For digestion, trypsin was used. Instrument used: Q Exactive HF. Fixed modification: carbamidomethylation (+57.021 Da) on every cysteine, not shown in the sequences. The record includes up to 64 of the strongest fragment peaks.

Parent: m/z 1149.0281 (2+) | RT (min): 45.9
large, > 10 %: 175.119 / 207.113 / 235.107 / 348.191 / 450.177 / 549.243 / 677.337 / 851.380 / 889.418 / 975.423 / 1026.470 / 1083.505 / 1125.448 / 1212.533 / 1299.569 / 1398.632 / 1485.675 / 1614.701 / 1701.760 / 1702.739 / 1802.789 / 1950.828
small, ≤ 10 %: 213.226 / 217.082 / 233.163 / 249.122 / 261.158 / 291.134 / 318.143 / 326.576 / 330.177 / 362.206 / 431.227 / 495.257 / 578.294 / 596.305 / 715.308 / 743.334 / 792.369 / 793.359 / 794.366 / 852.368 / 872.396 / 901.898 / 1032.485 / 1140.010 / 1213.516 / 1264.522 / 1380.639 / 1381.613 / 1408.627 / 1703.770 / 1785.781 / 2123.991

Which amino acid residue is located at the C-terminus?
R, arginine.

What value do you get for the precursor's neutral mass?
The value is 2296.042 Da, the product of (m/z − 1.00728) and 2.

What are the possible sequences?
1) SFLFTSESVSEGHPDKVCDR - 99%

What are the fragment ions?
  175.119 y1
  207.113 a2
  217.082 int SE
  233.163 int FL-CO
  235.107 b2
  249.122 int FT
  261.158 int FL
  330.177 b3-H2O
  348.191 b3
  362.206 int LFT
  450.177 y3
  495.257 b4
  549.243 y4
  578.294 b5-H2O
  596.305 b5
  677.337 y5
  715.308 int PDKVCD
  743.334 y13++
  792.369 y6
  794.366 b7-H2O
  851.380 y15++
  872.396 y7-NH3
  889.418 y7
  901.898 y16++
  975.423 y17++
  1026.470 y8
  1083.505 y9
  1140.010 precursor-H2O++
  1212.533 y10
  1299.569 y11
  1380.639 y12-H2O
  1381.613 y12-NH3
  1398.632 y12
  1408.627 b13
  1485.675 y13
  1614.701 y14
  1701.760 y15
  1785.781 y16-NH3
  1802.789 y16

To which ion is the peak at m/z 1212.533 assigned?
m/z 1212.533 is y10: the last 10 residues (EGHPDKVCDR), charge 1+.

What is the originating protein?
Methionine adenosyltransferase (SAMN04488557_3453, A0A1I7NTQ4, Hyphomicrobium facile), residues 5 to 24 (shared; other genes: 1).